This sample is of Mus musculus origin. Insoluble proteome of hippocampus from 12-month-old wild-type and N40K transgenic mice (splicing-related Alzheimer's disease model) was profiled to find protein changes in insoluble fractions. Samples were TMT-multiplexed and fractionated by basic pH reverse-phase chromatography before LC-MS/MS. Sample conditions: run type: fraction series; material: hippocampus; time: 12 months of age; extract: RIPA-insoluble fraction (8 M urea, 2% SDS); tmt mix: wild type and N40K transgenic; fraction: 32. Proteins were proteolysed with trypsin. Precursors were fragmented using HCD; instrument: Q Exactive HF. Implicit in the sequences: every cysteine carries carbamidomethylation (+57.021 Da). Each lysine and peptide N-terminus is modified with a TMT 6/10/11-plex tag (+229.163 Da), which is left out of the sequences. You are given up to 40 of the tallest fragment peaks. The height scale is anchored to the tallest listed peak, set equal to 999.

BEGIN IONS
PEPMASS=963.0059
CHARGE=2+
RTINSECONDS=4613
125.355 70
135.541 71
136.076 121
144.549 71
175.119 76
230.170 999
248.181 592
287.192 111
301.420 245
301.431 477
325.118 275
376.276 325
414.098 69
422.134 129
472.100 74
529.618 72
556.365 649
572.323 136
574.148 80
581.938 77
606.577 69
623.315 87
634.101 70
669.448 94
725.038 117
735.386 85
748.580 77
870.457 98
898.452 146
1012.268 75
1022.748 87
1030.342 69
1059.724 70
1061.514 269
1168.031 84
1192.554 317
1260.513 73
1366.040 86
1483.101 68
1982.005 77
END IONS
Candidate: GPTSYYYMLPM(+15.99)K
Confidence: 95%
PTMs: oxidation on M11 | Elemental formula: C84[13C]8H139N15[15N]2O23S2 | Calculated monoisotopic mass: 1923.9880 Da | Error: +4.8 ppm | Intensity explained: 49% | Bond coverage: 7 of 11 | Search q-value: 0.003 | Organism: Mus musculus | Precursor neutral mass: 1923.997 Da | Order not shown by the fragments: P2-S4, L9-M11
Explained peaks: 136.076 imm. Y, 230.170 whole tag, 287.192 b1, 376.276 y1, 556.365 y3-CH4SO, 572.323 b4, 669.448 y4-CH4SO, 735.386 b5, 870.457 a6, 898.452 b6, 1061.514 b7, 1192.554 b8